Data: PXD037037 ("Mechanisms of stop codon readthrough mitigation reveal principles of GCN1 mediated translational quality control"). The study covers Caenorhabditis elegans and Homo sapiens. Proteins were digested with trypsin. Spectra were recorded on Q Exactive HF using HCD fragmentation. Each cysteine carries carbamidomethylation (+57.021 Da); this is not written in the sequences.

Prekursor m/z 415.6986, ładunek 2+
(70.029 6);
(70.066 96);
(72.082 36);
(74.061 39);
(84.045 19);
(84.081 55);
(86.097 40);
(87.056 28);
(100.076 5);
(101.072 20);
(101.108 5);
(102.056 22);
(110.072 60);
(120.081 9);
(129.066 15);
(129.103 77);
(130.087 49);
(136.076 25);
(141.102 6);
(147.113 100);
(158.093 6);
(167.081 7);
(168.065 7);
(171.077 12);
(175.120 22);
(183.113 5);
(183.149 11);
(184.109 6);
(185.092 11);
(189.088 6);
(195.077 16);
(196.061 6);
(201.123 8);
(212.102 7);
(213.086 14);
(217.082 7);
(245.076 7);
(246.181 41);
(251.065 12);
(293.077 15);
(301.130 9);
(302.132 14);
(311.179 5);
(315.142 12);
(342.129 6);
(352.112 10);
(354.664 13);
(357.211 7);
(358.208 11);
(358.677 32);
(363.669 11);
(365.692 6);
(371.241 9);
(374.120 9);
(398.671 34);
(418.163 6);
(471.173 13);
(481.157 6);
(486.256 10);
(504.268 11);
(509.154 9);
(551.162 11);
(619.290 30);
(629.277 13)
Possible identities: {"NPDEEVK": "firm, 99%"}
Calculated monoisotopic mass: 829.3818 Da
Precursor error: +1.1 ppm
Intensity explained: 55%
Bond coverage: 5 of 6
Protein match: Low-density lipoprotein receptor-related protein (lrp-1, Q04833)
Precursor neutral mass: 829.383 Da
Residues the ladder does not order: none
Labelled peaks:
70.066,imm P
72.082,imm V
84.045,imm E-18
84.081,imm K-17
87.056,a_1
101.108,imm K
102.056,imm E
129.103,y_1-18
130.087,y_1-17
147.113,y_1
184.109,a_2
195.077,b_2-17
212.102,b_2
246.181,y_2
342.129,internal-PDE
357.211,y_3-18
358.677,y_6^2+
374.120,internal-DEE
471.173,internal-PDEE
486.256,y_4-18
504.268,y_4
619.290,y_5